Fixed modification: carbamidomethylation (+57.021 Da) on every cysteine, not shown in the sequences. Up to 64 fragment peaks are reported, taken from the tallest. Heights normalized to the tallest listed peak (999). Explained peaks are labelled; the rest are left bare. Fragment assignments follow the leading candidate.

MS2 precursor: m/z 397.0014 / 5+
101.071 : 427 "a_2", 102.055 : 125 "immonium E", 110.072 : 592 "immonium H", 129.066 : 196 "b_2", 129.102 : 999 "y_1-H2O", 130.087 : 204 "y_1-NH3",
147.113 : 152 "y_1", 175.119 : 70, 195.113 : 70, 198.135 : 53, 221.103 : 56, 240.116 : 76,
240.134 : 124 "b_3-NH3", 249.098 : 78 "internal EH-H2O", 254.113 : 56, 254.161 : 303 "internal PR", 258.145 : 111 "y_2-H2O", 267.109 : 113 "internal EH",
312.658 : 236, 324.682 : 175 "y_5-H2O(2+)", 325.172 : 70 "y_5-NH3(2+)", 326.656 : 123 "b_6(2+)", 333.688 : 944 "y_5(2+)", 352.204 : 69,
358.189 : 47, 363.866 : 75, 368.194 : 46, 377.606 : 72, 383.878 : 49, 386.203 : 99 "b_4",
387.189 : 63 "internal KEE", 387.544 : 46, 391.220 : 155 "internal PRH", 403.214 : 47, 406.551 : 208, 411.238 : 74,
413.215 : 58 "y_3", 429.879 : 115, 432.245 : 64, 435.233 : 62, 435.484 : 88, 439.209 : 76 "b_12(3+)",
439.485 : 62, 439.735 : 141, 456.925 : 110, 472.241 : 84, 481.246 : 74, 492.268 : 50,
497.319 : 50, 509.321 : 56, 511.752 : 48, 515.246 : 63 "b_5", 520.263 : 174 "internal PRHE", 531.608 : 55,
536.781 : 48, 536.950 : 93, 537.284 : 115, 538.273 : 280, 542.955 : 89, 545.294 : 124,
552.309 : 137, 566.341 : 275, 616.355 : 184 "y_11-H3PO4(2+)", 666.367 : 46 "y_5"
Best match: GAKEEHGGLIRS[Phospho]PRHEK [99%]
Precursor mass error: +0.8 ppm; Intensity explained: 61%; Source protein: Splicing factor U2AF 65 kDa subunit (U2AF2, P26368); Residues: 68-84; Observed mass: 1979.971 Da; Order not shown by the fragments: G1-A2, K3-E4, G7-S12, P13-R14, H15-E16

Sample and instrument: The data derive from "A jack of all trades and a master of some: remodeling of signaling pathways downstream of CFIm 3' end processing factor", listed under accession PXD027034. The sample originates from Homo sapiens. The study examines the signalling pathways downstream of the mammalian 3' end processing factor CFIm. Human cell lines with siRNA knockdown or stable overexpression of CFIm25 (NUDT21) or CFIm68 (CPSF6) were profiled by multi-omics, including TMT-labelled proteome and phosphoproteome analysis. These runs are phosphopeptide-enriched TMT pools that each combine several conditions. Measured on Q Exactive HF.